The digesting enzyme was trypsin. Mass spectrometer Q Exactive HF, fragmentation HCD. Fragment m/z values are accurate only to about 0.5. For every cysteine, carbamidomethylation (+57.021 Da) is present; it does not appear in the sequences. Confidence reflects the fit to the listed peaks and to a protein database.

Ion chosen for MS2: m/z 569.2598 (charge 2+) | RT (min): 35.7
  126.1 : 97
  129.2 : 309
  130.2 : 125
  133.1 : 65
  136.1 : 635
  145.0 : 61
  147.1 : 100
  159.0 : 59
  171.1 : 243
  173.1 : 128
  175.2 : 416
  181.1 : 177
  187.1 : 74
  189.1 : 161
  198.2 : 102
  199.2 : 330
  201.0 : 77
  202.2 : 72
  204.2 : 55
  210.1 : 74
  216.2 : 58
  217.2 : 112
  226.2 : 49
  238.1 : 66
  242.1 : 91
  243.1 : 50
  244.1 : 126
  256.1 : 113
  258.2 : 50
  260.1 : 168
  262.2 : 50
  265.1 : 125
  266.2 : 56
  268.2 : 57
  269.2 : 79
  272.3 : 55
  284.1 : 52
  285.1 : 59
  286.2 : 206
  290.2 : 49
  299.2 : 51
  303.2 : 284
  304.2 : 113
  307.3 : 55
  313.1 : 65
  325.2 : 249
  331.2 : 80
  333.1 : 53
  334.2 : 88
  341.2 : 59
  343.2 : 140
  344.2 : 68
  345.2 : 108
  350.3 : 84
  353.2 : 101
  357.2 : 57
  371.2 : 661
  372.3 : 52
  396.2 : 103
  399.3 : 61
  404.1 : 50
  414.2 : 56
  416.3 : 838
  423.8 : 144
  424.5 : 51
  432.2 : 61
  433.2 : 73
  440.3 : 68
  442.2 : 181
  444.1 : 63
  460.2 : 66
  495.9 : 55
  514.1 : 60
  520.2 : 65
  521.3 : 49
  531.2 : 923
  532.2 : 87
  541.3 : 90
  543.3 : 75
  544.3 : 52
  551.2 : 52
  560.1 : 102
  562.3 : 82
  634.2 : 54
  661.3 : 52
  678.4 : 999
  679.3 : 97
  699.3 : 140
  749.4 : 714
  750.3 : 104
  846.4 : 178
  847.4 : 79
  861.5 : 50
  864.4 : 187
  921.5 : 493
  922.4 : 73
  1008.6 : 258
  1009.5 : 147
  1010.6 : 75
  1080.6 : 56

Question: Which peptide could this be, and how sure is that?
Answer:
1. ESGDAFDIQR (very strong)

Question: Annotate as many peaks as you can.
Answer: y1 (175.2); y2 (303.2); y3 (416.3); y4 (531.2); y5 (678.4); y6 (749.4); y7 (864.4); y8 (921.5); y9 (1008.6); b2 (217.2); b5 (460.2); y2-NH3 (286.2); y3-NH3 (399.3); b2-H2O (199.2); b3-H2O (256.1); b4-H2O (371.2); b5-H2O (442.2); a2 (189.1); a5 (432.2); p-H2O²⁺ (560.1); b4-H2O 13C (372.3); y4 13C (532.2); y5 13C (679.3); y6 13C (750.3); y8 13C (922.4); y9 13C (1009.5)

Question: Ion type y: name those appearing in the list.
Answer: y1, y2, y3, y4, y5, y6, y7, y8 and y9.

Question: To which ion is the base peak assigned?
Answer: m/z 678.4 is labelled y5, which refers to the last 5 residues (FDIQR), charge 1+.